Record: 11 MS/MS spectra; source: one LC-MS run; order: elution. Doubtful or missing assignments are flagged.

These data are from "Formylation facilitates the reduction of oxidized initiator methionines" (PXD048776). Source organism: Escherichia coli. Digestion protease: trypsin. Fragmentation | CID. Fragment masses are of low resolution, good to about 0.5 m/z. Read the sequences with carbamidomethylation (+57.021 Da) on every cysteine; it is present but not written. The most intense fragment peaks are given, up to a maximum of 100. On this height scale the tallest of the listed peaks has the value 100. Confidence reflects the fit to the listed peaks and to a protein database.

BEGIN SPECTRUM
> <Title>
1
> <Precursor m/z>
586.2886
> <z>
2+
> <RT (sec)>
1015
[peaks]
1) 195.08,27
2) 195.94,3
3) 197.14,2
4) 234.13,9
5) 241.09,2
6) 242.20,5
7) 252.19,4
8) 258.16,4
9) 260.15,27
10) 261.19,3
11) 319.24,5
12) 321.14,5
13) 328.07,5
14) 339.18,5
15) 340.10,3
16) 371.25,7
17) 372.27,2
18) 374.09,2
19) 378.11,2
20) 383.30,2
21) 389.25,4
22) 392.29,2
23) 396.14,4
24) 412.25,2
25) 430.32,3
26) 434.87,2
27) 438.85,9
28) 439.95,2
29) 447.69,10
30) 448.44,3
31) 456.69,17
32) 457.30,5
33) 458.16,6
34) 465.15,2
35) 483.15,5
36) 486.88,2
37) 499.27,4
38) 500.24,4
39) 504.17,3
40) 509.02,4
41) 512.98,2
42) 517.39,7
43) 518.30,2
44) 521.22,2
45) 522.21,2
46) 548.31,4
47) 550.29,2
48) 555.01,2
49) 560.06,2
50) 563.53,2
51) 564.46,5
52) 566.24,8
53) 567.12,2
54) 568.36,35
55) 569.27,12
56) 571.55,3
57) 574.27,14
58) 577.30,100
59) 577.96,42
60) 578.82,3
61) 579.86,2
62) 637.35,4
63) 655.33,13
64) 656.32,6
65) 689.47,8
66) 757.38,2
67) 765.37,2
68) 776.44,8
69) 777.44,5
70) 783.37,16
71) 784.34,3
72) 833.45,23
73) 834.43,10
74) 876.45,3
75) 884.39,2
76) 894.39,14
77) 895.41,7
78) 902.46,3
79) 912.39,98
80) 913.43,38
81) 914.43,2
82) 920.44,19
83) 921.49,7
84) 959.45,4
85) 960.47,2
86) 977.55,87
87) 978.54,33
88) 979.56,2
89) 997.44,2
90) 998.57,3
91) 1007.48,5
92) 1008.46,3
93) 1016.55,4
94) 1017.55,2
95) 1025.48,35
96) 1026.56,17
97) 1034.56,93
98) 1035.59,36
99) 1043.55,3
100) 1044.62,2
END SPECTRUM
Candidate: HGGSGSTAQEIK
Probability: 99%
Error: -0.2 ppm
Bond coverage: 10 of 11
Source protein: Fructose-bisphosphate aldolase class 2 (fbaA, P0AB72)
Location: 265-276
Explained peaks: b2 = 195.08, b3-H2O = 234.13, b3 = 252.19, y2 = 260.15, b4-H2O = 321.14, b4 = 339.18, y3-H2O = 371.25, b5-H2O = 378.11, y3 = 389.25, b5 = 396.14, b10^2+ = 456.69, b6-H2O = 465.15, b6 = 483.15, y4-H2O = 499.27, y4-NH3 = 500.24, y4 = 517.39, y4 13C = 518.30, b7-H2O = 566.24, b7-H2O 13C = 567.12, precursor-H2O^2+ = 577.30, b8-H2O = 637.35, b8 = 655.33, b8 13C = 656.32, y6 = 689.47, b9-H2O = 765.37, y7 = 776.44, y7 13C = 777.44, b9 = 783.37, b9 13C = 784.34, y8 = 833.45, y8 13C = 834.43, a10 = 884.39, b10-H2O = 894.39, y9-H2O = 902.46, b10 = 912.39, b10 13C = 913.43, y9 = 920.44, y9 13C = 921.49, y10-H2O = 959.45, y10 = 977.55, y10 13C = 978.54, a11 = 997.44, b11-H2O = 1007.48, y11-H2O = 1016.55, b11 = 1025.48, b11 13C = 1026.56, y11 = 1034.56, y11 13C = 1035.59

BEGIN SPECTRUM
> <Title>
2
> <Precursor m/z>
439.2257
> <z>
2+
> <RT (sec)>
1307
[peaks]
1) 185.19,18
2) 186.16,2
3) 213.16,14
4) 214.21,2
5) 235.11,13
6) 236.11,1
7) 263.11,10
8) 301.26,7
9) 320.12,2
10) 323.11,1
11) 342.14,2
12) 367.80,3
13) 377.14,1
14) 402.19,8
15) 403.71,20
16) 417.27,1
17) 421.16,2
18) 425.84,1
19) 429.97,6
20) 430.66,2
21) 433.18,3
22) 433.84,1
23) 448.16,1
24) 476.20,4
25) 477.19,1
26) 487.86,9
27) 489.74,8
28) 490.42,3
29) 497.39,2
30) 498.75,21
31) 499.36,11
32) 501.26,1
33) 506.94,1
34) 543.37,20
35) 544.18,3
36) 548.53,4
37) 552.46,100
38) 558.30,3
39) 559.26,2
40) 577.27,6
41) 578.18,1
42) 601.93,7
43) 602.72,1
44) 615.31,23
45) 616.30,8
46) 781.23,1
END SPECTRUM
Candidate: M[Dioxidation]VGGVTPGK
Probability: 90%
Error: -0.7 ppm
Bond coverage: 5 of 8
Source protein: Succinate--CoA ligase [ADP-forming] subunit alpha (sucD, P0AGF1)
Location: 35-43
Explained peaks: a2 = 235.11, b2 = 263.11, y3 = 301.26, b4 = 377.14, y4 = 402.19, b5 = 476.20, b5 13C = 477.19, y6 = 558.30, b6 = 577.27, b6 13C = 578.18, y7 = 615.31, y7 13C = 616.30

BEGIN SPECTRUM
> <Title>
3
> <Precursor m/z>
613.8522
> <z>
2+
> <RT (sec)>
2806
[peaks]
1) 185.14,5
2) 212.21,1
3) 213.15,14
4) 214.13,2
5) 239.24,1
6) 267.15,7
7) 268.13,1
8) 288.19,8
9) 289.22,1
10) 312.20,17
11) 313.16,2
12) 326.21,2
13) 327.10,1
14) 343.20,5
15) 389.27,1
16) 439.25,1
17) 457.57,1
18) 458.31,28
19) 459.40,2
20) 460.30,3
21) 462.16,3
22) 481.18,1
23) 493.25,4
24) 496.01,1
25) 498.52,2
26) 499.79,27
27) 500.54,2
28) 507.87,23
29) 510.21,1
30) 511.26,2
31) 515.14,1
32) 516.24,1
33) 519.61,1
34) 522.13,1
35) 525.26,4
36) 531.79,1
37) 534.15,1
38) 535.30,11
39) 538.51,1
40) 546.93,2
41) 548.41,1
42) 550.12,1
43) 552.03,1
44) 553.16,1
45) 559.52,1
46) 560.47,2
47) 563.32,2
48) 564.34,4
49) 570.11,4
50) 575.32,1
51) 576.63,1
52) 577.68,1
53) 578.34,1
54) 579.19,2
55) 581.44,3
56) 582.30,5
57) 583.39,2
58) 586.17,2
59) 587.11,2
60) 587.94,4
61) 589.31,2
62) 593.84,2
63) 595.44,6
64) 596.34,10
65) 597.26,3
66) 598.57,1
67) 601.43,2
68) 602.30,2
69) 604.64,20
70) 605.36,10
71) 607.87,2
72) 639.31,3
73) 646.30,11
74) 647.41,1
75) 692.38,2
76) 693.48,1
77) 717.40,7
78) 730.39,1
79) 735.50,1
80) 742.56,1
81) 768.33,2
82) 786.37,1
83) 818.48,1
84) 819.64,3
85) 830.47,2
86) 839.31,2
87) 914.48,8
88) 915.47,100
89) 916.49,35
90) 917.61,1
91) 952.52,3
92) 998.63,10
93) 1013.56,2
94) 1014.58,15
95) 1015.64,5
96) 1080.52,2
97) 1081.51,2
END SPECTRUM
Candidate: VLVPTQ[Deamidated]EAIQK
Probability: 95%
Error: -1.6 ppm
Bond coverage: 8 of 10
Source protein: Isocitrate lyase (aceA, P0A9G6)
Location: 202-212
Explained peaks: a2 = 185.14, b2 = 213.15, b3 = 312.20, y8^2+ = 458.31, y9^2+ = 507.87, y10^2+ = 564.34, precursor-H2O^2+ = 604.64, b6 = 639.31, y6 = 717.40, b8 = 839.31, y8 = 915.47, y8 13C = 916.49, b9 = 952.52, y9 = 1014.58, y9 13C = 1015.64, b10 = 1080.52

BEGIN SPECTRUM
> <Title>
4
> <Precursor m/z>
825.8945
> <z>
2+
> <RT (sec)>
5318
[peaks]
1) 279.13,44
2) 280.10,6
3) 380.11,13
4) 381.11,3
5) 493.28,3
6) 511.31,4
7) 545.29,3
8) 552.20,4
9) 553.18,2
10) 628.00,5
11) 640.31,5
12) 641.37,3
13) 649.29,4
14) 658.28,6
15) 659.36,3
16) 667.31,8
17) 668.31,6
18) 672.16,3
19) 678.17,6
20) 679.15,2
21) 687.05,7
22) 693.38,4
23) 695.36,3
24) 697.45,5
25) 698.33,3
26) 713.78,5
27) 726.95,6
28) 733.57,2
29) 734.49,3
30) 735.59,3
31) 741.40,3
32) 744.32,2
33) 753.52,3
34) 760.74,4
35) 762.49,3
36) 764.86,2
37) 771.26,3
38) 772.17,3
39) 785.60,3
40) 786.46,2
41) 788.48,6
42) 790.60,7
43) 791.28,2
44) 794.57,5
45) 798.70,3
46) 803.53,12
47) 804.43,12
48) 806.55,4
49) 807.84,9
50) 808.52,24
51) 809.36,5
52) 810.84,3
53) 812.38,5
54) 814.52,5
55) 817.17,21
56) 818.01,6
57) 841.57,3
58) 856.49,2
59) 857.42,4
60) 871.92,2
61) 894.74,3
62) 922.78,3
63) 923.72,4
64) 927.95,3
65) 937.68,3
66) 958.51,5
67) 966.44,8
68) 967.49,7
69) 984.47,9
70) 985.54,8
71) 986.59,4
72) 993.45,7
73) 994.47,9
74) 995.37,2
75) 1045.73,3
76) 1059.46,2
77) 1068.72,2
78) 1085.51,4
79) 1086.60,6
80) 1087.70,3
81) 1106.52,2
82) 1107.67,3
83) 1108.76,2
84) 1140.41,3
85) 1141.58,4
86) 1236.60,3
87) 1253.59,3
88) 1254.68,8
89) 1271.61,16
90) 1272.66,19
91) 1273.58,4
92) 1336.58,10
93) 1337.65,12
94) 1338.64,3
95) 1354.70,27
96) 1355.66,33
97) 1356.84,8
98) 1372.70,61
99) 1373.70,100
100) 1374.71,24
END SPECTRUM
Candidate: EGKPVFYYTWTPY
Probability: 99%
Error: -1.3 ppm
Bond coverage: 7 of 12
Source protein: Glycine betaine/proline betaine-binding periplasmic protein (proX, P0AFM3)
Location: 200-212
Explained peaks: y2 = 279.13, y3 = 380.11, y3 13C = 381.11, b5-H2O = 493.28, b5 = 511.31, b6-H2O = 640.31, y5-H2O = 649.29, b6 = 658.28, b6 13C = 659.36, y5 = 667.31, b7-H2O = 803.53, y6-H2O = 812.38, precursor-H2O^2+ = 817.17, b8-H2O = 966.44, b8 = 984.47, y7 = 993.45, b9 = 1085.51, y8 = 1140.41, b10-H2O = 1253.59, b10-NH3 = 1254.68, b10 = 1271.61, y10 = 1336.58, b11-H2O = 1354.70, b11-NH3 = 1355.66, b11-NH3 13C = 1356.84, b11 = 1372.70

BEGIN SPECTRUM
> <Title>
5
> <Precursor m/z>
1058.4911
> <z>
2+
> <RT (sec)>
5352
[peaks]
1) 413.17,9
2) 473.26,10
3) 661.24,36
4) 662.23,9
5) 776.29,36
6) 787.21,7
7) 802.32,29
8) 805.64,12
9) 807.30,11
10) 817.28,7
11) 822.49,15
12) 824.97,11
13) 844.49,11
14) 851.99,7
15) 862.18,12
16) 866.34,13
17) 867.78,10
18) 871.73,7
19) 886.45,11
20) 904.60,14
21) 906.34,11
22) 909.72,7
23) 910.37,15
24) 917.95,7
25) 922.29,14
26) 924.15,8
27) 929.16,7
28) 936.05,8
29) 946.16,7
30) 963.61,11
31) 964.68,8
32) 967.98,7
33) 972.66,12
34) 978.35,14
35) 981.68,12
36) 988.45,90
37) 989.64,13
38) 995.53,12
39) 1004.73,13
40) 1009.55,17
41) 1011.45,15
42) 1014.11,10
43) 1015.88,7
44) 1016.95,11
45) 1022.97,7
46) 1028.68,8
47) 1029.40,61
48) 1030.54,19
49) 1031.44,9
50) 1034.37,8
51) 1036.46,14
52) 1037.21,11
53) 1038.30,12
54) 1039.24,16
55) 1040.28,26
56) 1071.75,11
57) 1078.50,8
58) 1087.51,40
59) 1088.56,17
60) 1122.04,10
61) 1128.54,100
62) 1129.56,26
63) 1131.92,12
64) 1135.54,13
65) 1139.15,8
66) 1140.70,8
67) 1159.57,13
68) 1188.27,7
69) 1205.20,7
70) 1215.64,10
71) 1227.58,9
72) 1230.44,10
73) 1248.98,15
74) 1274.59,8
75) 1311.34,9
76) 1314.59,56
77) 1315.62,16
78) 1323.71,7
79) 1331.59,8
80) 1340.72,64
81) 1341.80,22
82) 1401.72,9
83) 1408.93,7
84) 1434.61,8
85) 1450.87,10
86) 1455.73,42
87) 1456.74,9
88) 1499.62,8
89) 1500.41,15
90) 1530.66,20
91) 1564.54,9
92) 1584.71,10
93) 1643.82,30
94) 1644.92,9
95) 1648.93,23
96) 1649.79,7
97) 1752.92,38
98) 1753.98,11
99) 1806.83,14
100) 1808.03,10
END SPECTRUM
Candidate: EYAPAEDPGVVSVSEIYQY
Probability: 99%
Error: -0.4 ppm
Bond coverage: 12 of 18
Source protein: Transaldolase B (talB, P0A871)
Location: 194-212
Explained peaks: y3 = 473.26, b6 = 661.24, b6 13C = 662.23, b7 = 776.29, y6 = 802.32, y8 = 988.45, y8 13C = 989.64, b10-H2O = 1011.45, b10 = 1029.40, b10 13C = 1030.54, y9 = 1087.51, y9 13C = 1088.56, b11 = 1128.54, b11 13C = 1129.56, b12 = 1215.64, b13 = 1314.59, b13 13C = 1315.62, y12-NH3 = 1323.71, y12 = 1340.72, y12 13C = 1341.80, b14 = 1401.72, y13 = 1455.73, y13 13C = 1456.74, b15 = 1530.66, y14 = 1584.71, b16 = 1643.82, b16 13C = 1644.92, y16 = 1752.92, y16 13C = 1753.98, b17 = 1806.83

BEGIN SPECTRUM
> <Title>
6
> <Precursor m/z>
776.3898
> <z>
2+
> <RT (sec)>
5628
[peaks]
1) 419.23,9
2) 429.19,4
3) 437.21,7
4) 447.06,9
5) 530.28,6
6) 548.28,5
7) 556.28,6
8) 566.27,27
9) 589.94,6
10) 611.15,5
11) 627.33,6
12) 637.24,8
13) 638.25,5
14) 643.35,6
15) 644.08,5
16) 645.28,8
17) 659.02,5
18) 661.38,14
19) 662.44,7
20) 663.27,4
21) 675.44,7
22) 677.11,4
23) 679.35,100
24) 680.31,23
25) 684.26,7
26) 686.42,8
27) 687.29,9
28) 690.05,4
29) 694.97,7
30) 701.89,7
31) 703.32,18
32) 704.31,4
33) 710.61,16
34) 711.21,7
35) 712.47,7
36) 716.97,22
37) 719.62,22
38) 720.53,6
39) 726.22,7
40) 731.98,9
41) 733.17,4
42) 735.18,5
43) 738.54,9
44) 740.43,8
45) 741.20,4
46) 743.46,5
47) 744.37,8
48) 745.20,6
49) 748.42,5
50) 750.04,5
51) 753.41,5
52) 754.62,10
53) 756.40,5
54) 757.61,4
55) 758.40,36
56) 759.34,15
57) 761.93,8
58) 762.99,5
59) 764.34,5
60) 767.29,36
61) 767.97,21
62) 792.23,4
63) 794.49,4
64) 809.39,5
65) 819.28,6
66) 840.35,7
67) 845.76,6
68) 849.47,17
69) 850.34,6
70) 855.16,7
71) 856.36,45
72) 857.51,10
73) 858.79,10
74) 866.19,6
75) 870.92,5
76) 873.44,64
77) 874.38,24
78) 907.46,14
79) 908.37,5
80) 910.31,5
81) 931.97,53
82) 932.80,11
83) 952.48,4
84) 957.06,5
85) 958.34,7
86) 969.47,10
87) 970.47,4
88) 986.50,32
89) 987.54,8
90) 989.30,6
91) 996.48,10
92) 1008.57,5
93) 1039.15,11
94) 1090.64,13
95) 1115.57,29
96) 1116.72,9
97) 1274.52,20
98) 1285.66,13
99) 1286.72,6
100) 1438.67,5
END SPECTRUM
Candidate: VINDNFGIIEGLM[Oxidation]T
Probability: 99%
Error: +0.0 ppm
Bond coverage: 6 of 13
Source protein: Glyceraldehyde-3-phosphate dehydrogenase A (gapA, P0A9B4)
Location: 161-174
Explained peaks: y4-H2O = 419.23, y4 = 437.21, y5-H2O = 548.28, b5 = 556.28, y5 = 566.27, y6 = 679.35, y6 13C = 680.31, b6-NH3 = 686.42, b6 = 703.32, b6 13C = 704.31, precursor-H2O^2+ = 767.29, y8 = 849.47, y8 13C = 850.34, b8-NH3 = 856.36, b8-NH3 13C = 857.51, b8 = 873.44, b8 13C = 874.38, b9-NH3 = 969.47, b9-NH3 13C = 970.47, b9 = 986.50, b9 13C = 987.54, y9 = 996.48, b10 = 1115.57, b10 13C = 1116.72, b12 = 1285.66, b12 13C = 1286.72

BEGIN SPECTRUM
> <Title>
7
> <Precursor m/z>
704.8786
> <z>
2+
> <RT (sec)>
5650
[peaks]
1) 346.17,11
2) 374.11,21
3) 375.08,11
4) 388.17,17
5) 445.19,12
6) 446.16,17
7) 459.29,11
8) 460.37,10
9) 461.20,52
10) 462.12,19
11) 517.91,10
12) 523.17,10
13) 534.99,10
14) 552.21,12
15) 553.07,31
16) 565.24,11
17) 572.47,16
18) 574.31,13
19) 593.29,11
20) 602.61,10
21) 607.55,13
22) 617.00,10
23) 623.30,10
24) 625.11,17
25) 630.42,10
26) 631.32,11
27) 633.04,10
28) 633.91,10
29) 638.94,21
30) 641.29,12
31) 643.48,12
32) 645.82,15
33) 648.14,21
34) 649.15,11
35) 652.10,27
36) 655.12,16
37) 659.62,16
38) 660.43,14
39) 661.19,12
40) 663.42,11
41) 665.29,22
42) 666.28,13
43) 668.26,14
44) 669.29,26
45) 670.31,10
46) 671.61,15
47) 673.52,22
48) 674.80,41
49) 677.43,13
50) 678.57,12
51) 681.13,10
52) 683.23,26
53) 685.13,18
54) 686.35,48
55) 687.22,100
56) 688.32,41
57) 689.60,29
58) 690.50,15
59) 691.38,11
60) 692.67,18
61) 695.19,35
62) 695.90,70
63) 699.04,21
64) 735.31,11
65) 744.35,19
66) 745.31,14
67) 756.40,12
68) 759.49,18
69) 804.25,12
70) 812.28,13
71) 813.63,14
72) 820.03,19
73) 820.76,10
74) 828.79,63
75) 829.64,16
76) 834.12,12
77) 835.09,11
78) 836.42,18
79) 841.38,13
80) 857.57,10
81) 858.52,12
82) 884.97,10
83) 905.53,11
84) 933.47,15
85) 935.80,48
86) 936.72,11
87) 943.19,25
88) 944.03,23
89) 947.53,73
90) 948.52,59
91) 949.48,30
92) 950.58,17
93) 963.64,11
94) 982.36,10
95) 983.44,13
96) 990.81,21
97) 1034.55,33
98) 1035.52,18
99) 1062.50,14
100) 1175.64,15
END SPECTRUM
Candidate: TDELITYLIGNR isolated at M+1
Probability: 40%
Explained peaks: y3 or b3 = 346.17, y4 or b4 = 459.29, y5 or b5 = 572.47, precursor-H2O^2+ = 695.19, y6 = 735.31, y7 or b7 = 836.42, b9 or y9 = 1062.50

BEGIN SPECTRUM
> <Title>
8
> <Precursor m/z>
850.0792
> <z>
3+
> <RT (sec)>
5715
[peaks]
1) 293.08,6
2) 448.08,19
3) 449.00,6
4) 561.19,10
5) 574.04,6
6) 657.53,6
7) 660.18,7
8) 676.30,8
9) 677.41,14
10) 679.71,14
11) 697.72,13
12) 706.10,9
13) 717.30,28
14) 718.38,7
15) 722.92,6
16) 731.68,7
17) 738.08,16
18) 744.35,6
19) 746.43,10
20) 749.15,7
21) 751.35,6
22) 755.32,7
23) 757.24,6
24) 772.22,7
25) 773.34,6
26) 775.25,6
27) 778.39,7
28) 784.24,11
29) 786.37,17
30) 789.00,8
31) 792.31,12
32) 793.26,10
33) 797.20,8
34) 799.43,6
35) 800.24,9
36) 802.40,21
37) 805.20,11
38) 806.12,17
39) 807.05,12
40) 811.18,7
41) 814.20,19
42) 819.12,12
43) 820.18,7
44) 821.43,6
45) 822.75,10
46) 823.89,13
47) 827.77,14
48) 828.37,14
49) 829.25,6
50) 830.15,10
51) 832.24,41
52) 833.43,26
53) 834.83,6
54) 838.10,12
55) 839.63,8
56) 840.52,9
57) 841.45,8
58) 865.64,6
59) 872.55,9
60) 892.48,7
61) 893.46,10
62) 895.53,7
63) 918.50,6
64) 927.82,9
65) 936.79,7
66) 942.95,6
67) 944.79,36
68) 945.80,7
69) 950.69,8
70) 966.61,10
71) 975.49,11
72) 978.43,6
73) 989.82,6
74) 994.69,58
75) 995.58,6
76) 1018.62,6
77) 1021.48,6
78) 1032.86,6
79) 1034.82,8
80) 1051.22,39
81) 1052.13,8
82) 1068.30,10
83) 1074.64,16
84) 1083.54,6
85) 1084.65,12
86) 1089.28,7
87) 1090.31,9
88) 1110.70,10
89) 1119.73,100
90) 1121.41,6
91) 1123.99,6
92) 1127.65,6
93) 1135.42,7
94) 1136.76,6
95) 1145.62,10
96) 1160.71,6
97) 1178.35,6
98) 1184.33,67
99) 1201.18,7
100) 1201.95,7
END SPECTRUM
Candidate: ILLSSM[Oxidation]PGCAVTEVEIDGVLHEY
Probability: 99%
Error: -3.1 ppm
Bond coverage: 11 of 22
Source protein: DNA-directed RNA polymerase subunit alpha (rpoA, P0A7Z6)
Location: 46-68
Explained peaks: y2-H2O = 293.08, y3 = 448.08, y3 13C = 449.00, y4 = 561.19, y5 = 660.18, y6 = 717.30, y6 13C = 718.38, b14^2+ = 738.08, b15^2+ = 802.40, y7 = 832.24, y7 13C = 833.43, b18^2+ or y17^2+ = 944.79, b9 = 975.49, b19^2+ = 994.69, b20^2+ = 1051.22, y9 = 1074.64, b21-H2O^2+ = 1110.70, b21^2+ = 1119.73, b11 = 1145.62, b22^2+ = 1184.33

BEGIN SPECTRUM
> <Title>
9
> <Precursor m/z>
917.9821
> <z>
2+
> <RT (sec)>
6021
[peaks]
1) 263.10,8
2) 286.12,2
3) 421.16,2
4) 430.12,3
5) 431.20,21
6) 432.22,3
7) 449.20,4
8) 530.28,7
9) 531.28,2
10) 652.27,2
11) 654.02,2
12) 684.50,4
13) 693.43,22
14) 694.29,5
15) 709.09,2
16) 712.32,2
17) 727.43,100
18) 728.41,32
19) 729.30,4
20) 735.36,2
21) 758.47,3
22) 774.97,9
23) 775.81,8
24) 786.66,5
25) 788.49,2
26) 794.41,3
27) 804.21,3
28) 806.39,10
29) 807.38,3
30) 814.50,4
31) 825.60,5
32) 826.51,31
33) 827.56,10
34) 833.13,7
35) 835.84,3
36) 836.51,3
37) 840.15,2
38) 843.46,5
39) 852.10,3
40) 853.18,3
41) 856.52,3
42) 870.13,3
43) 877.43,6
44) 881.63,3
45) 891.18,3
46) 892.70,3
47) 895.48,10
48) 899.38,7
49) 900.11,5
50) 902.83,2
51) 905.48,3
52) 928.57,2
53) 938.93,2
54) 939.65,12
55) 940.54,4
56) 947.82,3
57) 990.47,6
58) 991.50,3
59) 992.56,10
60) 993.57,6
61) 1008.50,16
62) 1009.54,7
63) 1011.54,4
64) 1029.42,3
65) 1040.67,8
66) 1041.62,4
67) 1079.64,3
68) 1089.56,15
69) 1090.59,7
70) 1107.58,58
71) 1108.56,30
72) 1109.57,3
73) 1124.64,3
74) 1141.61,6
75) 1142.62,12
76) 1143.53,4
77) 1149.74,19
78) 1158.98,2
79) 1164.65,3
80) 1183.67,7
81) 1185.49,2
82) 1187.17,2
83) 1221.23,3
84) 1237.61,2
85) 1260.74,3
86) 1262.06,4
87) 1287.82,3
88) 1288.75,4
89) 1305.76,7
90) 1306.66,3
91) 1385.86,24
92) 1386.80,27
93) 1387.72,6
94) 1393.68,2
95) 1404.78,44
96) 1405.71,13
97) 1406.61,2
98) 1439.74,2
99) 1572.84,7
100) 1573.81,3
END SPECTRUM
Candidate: EAVAATGATASVIYVPAPF
Probability: 99%
Error: -0.9 ppm
Bond coverage: 9 of 18
Source protein: Succinate--CoA ligase [ADP-forming] subunit alpha (sucD, P0AGF1)
Location: 59-77
Explained peaks: y2 = 263.10, y4 = 431.20, y4 13C = 432.22, y5 = 530.28, y5 13C = 531.28, y6 = 693.43, y6 13C = 694.29, y7-H2O = 788.49, y7 = 806.39, y7 13C = 807.38, b10 = 843.46, y8 = 905.48, y9 = 992.56, y9 13C = 993.57, b12-H2O = 1011.54, b13-H2O = 1124.64, b13 = 1142.62, b13 13C = 1143.53, y11 = 1164.65, b14 = 1305.76, b14 13C = 1306.66, b15-H2O = 1386.80, b15-H2O 13C = 1387.72, y14 = 1393.68, b15 = 1404.78, b15 13C = 1405.71, b17 = 1572.84, b17 13C = 1573.81

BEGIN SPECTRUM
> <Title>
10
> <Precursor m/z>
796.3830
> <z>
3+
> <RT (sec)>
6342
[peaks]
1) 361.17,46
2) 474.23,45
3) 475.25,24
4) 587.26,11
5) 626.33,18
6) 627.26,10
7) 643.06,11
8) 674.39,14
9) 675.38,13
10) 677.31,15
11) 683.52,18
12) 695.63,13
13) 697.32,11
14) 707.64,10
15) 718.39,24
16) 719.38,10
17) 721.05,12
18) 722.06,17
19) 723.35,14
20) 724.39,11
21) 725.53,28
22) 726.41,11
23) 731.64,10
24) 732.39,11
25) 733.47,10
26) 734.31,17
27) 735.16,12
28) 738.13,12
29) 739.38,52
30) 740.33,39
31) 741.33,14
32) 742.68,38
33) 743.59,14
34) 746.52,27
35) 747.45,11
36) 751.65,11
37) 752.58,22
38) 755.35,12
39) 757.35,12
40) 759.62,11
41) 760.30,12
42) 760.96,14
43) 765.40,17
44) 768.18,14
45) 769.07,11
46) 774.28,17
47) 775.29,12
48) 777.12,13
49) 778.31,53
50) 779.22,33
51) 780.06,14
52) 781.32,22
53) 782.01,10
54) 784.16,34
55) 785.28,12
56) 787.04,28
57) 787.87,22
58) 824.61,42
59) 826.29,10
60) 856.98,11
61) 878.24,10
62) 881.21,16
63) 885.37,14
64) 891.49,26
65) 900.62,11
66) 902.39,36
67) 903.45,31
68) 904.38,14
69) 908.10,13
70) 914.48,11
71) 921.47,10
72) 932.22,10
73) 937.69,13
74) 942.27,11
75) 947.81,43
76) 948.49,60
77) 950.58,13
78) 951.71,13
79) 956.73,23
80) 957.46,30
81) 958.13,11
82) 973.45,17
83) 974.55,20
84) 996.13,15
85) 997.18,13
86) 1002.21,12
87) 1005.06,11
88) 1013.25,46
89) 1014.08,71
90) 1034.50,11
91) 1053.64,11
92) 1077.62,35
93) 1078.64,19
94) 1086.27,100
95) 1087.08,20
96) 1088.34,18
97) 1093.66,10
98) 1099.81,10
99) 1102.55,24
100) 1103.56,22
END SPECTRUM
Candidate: TNPAELLYAEDFAEM[Oxidation]SLIEGR isolated at M+2
Probability: 98%
Bond coverage: 11 of 20
Source protein: DNA mismatch repair protein MutS (mutS, Q9S6P8)
Location: 173-193
Explained peaks: y3 = 361.17, y4 = 474.23, y5 = 587.26, b6 = 626.33, y6 = 674.39, b13^2+ = 718.39, b7 = 739.38, y13^2+ = 742.68, b8 = 902.39, b9 = 973.45, b18^2+ = 1013.25, b19^2+ = 1077.62, b10 = 1102.55

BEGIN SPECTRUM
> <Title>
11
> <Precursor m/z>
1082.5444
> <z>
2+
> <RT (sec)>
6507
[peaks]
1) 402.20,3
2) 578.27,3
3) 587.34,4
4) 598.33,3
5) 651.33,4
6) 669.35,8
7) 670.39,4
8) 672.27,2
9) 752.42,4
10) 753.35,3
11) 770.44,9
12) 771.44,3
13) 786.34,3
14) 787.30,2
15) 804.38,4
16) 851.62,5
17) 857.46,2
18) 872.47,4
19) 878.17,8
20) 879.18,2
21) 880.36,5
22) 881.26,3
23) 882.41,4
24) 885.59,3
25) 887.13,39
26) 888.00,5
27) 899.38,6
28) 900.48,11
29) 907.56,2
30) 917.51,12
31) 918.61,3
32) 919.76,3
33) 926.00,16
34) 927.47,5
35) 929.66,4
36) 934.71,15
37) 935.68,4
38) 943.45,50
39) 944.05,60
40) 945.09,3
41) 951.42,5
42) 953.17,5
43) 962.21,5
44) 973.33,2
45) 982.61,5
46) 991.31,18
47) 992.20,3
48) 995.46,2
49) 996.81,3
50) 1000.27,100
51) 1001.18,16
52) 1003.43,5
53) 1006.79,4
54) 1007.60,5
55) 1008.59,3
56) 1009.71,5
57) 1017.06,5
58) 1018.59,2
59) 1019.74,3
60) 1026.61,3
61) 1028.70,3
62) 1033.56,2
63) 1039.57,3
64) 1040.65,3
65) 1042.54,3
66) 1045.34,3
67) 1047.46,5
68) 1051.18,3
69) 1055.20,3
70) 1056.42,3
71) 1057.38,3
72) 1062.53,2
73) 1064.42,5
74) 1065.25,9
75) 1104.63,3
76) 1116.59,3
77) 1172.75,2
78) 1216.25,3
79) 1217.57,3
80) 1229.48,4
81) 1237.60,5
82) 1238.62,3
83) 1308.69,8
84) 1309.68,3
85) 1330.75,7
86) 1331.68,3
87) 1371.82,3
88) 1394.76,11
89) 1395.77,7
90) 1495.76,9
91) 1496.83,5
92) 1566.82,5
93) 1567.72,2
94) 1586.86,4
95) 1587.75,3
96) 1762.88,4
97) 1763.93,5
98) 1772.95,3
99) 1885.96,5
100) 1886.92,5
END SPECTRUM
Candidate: TQTAPVATPQELADYDAIIF
Probability: 90%
Error: +0.3 ppm
Bond coverage: 11 of 19
Source protein: NAD(P)H dehydrogenase (quinone) (wrbA, P0A8G6)
Location: 55-74
Explained peaks: b4 = 402.20, y5 = 578.27, b6 = 598.33, b7-H2O = 651.33, b7 = 669.35, b7 13C = 670.39, b8-H2O = 752.42, b8 = 770.44, b8 13C = 771.44, y8 = 927.47, b10 = 995.46, y9 = 1040.65, b12 = 1237.60, b12 13C = 1238.62, b13 = 1308.69, b13 13C = 1309.68, y12 = 1394.76, y13 = 1495.76, y13 13C = 1496.83, y14 = 1566.82, y14 13C = 1567.72, b15 = 1586.86, b15 13C = 1587.75, y16 = 1762.88, y16 13C = 1763.93, b17 = 1772.95, b18 = 1885.96, b18 13C = 1886.92